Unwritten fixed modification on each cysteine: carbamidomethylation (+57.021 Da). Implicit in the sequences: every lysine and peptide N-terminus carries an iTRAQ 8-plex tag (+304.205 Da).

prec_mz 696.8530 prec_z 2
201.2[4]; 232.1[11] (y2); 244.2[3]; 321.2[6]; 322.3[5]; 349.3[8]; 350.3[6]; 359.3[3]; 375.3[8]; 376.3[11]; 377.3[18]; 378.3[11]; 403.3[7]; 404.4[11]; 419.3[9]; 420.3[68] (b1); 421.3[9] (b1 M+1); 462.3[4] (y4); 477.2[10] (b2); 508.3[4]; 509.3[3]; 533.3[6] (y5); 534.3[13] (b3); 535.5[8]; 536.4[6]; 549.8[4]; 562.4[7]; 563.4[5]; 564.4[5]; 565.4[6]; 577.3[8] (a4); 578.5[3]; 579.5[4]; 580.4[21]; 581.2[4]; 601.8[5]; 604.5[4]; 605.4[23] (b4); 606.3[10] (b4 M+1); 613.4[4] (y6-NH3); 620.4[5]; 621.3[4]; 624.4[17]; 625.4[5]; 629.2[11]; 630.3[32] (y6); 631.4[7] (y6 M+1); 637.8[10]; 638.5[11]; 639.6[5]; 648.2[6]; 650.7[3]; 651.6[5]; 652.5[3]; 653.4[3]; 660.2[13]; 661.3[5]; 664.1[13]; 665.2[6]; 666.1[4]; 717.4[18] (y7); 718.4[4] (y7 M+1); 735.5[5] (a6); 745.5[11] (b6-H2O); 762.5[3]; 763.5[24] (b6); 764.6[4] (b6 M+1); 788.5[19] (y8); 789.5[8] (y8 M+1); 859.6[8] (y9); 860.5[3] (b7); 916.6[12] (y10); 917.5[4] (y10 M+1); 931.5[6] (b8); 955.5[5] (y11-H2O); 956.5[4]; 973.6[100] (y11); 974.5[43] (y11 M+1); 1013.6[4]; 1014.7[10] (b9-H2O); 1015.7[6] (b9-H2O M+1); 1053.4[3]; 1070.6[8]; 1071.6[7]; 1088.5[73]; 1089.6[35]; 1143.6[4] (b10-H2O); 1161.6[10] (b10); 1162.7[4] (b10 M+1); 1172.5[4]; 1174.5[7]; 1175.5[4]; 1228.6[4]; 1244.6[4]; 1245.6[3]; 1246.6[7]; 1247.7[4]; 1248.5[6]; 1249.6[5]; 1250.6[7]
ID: DGGAASPATEGR (confident)
PTMs: only the fixed ones
Formula: C49[13C]7H93N18[15N]O22
Bond coverage: 9 of 11
Protein: Cytoplasmic linker associated protein 1 (Clasp1, F1LNQ9)
Protein positions: 1258-1269
Precursor neutral mass: 1391.691 Da

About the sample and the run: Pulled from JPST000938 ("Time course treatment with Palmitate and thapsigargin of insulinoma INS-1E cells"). The biological material was derived from Rattus rattus. Experimental condition: material: INS-1E insulinoma cells; strain: INS-1E. Digestion protease: trypsin. The instrument was LTQ Orbitrap Velos, and the fragmentation method was CID. Fragment tolerance: 0.5 m/z.